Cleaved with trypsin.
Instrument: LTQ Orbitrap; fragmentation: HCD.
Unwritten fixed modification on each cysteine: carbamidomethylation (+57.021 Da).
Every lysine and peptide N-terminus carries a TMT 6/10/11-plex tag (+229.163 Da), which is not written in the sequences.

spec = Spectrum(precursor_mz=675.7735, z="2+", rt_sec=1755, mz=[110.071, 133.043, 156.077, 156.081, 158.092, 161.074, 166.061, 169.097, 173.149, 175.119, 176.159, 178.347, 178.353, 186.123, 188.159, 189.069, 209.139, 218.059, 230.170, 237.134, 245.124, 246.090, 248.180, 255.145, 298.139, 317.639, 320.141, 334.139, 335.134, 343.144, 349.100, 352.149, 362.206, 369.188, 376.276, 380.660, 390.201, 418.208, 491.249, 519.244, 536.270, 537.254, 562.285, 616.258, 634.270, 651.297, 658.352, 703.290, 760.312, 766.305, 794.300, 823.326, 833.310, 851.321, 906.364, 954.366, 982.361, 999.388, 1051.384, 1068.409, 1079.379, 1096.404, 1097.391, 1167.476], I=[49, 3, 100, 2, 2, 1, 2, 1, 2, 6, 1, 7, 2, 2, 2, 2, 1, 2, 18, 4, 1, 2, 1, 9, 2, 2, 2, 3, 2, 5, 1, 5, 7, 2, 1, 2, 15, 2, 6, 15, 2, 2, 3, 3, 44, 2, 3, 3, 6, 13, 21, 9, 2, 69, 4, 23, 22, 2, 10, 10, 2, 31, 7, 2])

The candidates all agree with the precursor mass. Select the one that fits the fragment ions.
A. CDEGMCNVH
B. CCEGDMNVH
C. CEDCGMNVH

C, namely CEDCGMNVH.

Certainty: high, 99%
Peak labels: 156.077 y_1+, 851.321 b_5+, 110.071 Imm-H, 634.270 b_3+, 1096.404 b_7+, 954.366 a_6+, 982.361 b_6+, 794.300 b_4+, 230.170 intact tag, 519.244 b_2+, 390.201 b_1+, 766.305 a_4+, 1068.409 a_7+, 823.326 a_5+, 255.145 y_2+, 362.206 a_1+, 491.249 a_2+, 237.134 y_2-H2O+, 133.043 Imm-C(cam), 616.258 b_3-H2O+, 246.090 internal MN, 833.310 b_5-H2O+, 369.188 y_3+, 1079.379 b_7-NH3+, 189.069 internal GM, 218.059 internal CG, 161.074 internal GM-CO, 349.100 internal CGM